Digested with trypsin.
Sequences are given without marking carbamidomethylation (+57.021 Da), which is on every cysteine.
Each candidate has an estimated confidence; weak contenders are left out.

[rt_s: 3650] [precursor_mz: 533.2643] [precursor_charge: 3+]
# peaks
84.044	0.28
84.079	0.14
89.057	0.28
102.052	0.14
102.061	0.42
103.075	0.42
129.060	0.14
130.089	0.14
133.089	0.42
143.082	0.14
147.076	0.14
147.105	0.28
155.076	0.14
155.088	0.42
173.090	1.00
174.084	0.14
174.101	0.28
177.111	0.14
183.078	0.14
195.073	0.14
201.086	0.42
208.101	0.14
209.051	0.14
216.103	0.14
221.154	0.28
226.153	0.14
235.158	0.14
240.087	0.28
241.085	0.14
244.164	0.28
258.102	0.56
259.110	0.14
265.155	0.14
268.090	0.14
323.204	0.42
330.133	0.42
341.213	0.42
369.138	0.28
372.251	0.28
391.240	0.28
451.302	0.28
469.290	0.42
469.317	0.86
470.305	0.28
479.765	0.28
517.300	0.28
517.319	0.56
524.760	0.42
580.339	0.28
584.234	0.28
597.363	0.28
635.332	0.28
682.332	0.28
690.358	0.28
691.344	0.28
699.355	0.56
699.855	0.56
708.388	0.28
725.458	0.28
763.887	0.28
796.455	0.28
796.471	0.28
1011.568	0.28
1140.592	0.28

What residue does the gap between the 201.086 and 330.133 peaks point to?
The observed gap, 129.047, agrees with the residue mass of glutamate (E), 129.043.

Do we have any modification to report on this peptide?
No, nothing to report.

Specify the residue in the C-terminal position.
Lysine, i.e. K.

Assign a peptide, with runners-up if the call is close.
AEEQENTAQQPPKK
Est. probability: 99%

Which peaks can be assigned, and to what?
m/z 372.251: y3
m/z 469.317: y4
m/z 235.158: y4(2+)
m/z 597.363: y5
m/z 725.458: y6
m/z 796.471: y7
m/z 1011.568: y9
m/z 1140.592: y10
m/z 699.355: y12(2+)
m/z 763.887: y13(2+)
m/z 201.086: b2
m/z 330.133: b3
m/z 130.089: y1-NH3
m/z 451.302: y4-H2O
m/z 580.339: y5-NH3
m/z 708.388: y6-NH3
m/z 690.358: y12-H2O(2+)
m/z 183.078: b2-H2O
m/z 173.090: a2
m/z 323.204: int. PPK
m/z 84.044: imm E-H2O
m/z 84.079: imm K-NH3
m/z 699.855: y12(2+) iso1